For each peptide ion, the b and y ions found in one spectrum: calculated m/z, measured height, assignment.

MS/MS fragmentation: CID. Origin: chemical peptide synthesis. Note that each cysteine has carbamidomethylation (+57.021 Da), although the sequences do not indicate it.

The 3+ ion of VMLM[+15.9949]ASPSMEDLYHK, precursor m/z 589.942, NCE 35
231.12 80 b2
284.17 30 y2
344.20 60 b3
447.24 30 y3
468.22 20 y7(2+)
491.24 40 b4
511.73 20 y8(2+)
560.32 70 y4
562.27 260 b5
603.78 50 y10(2+)
639.30 100 y11(2+)
649.30 20 b6
675.35 30 y5
712.81 310 y12(2+)
746.36 20 b7
769.35 999 y13(2+)
804.39 30 y6
811.36 100 b14(2+)
833.39 20 b8
834.88 70 y14(2+)
935.43 10 y7
1119.51 20 y9

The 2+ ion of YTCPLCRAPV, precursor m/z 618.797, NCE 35
215.14 150 y2
265.12 60 b2
286.18 60 y3
301.66 20 y5(2+)
358.20 40 y6(2+)
406.73 300 y7(2+)
425.15 170 b3
442.28 150 y4
476.21 20 b7(2+)
486.74 999 y8(2+)
511.73 110 b8(2+)
522.20 180 b4
537.27 100 y9(2+)
560.26 250 b9(2+)
602.31 240 y5
635.29 20 b5
715.39 10 y6
795.32 50 b6
812.44 779 y7
951.42 40 b7
972.48 160 y8
1022.45 350 b8

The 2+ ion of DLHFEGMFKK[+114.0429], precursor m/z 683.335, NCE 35
261.16 150 y1
366.18 270 b3
389.25 100 y2
489.21 30 b8(2+)
513.25 110 b4
536.32 160 y3
553.26 10 b9(2+)
569.28 999 y8(2+)
625.82 280 y9(2+)
642.29 240 b5
667.36 80 y4
699.31 40 b6
724.38 310 y5
830.35 120 b7
853.42 290 y6
977.42 110 b8
1000.49 470 y7
1105.51 110 b9
1137.55 20 y8

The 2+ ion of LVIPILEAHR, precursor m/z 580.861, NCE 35
213.16 180 b2
312.18 10 y2
326.24 100 b3
383.21 30 y3
418.24 809 y7(2+)
423.30 10 b4
474.78 629 y8(2+)
512.26 60 y4
524.32 20 y9(2+)
536.38 20 b5
625.34 100 y5
649.46 20 b6
738.43 30 y6
778.51 10 b7
835.48 999 y7
849.54 10 b8
948.56 80 y8
986.60 20 b9

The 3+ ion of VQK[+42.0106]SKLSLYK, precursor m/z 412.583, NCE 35
147.11 20 y1
228.13 120 b2
307.19 20 b5(2+)
310.18 20 y2
312.19 40 y5(2+)
363.73 50 b6(2+)
376.24 20 y6(2+)
398.24 50 b3
419.76 30 y7(2+)
423.26 30 y3
485.27 30 b4
504.81 999 y8(2+)
510.29 130 y4
568.84 749 y9(2+)
613.37 20 b5
623.38 60 y5

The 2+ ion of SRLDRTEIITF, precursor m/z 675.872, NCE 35
244.14 71 b2
267.13 185 y2
314.68 57 b5(2+)
357.22 43 b3
365.20 71 b6(2+)
380.22 86 y3
429.73 799 b7(2+)
440.25 29 y7(2+)
472.25 999 b4
486.27 457 b8(2+)
493.30 214 y4
542.81 528 b9(2+)
554.31 29 y9(2+)
593.33 528 b10(2+)
622.34 29 y5
628.35 114 b5
632.36 100 y10(2+)
729.40 14 b6
858.44 29 b7
879.49 785 y7
971.53 29 b8
994.52 71 y8
1084.61 29 b9
1107.60 171 y9
1185.66 14 b10

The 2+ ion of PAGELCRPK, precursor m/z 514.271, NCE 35
147.11 10 y1
169.10 180 b2
226.12 180 b3
244.17 190 y2
280.65 30 y4(2+)
337.19 90 y5(2+)
355.16 350 b4
392.69 120 b7(2+)
400.27 210 y3
401.72 80 y6(2+)
430.23 789 y7(2+)
441.22 140 b8(2+)
465.74 809 y8(2+)
468.25 300 b5
560.30 609 y4
628.28 80 b6
673.38 699 y5
784.38 390 b7
802.42 210 y6
859.45 999 y7
881.43 50 b8
930.48 310 y8

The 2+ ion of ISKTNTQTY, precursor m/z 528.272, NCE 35
182.08 280 y1
201.12 170 b2
283.13 699 y2
329.22 100 b3
387.21 40 b7(2+)
411.19 220 y3
430.27 110 b4
437.74 490 b8(2+)
471.73 30 y8(2+)
512.24 120 y4
544.31 180 b5
626.28 70 y5
645.36 220 b6
727.33 240 y6
773.42 999 b7
855.42 649 y7
874.46 639 b8
942.45 470 y8

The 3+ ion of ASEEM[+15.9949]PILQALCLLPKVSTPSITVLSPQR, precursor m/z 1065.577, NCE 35
400.23 30 y3
487.26 50 y4
500.79 20 y9(2+)
549.32 10 y10(2+)
564.20 50 b5
600.35 40 y5
692.89 20 y13(2+)
699.41 30 y6
756.94 30 y14(2+)
774.33 50 b7
800.46 50 y7
805.47 300 y15(2+)
862.01 110 y16(2+)
887.42 60 b8
905.98 20 b16(2+)
913.55 20 y8
918.55 50 y17(2+)
955.51 50 b17(2+)
999.03 160 b18(2+)
1000.58 60 y9
1015.48 50 b9
1049.55 80 b19(2+)
1055.11 30 y19(2+)
1086.51 30 b10
1090.63 150 y20(2+)
1097.63 160 y10
1141.59 20 b21(2+)
1154.66 220 y21(2+)
1198.13 40 b22(2+)
1198.68 40 y11
1199.60 90 b11
1211.20 110 y22(2+)
1248.66 30 b23(2+)
1267.74 70 y23(2+)
1285.71 90 y12
1298.19 20 b24(2+)
1316.27 999 y24(2+)
1354.73 30 b25(2+)
1359.63 40 b12
1384.78 50 y13
1389.78 150 y25(2+)
1398.25 20 b26(2+)
1446.78 30 b27(2+)
1454.31 30 y26(2+)
1472.71 20 b13
1510.81 20 b28(2+)
1518.83 10 y27(2+)
1562.34 10 y28(2+)
1585.80 80 b14
1609.93 30 y15

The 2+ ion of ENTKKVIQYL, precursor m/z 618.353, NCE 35
244.09 20 b2
295.17 170 y2
345.14 10 b3
407.25 20 b7(2+)
423.22 60 y3
471.27 50 b8(2+)
473.24 20 b4
496.81 50 y8(2+)
536.31 50 y4
552.81 999 b9(2+)
553.83 210 y9(2+)
601.33 120 b5
635.38 10 y5
700.40 50 b6
763.47 90 y6
813.48 140 b7
891.57 40 y7
941.54 170 b8
992.61 60 y8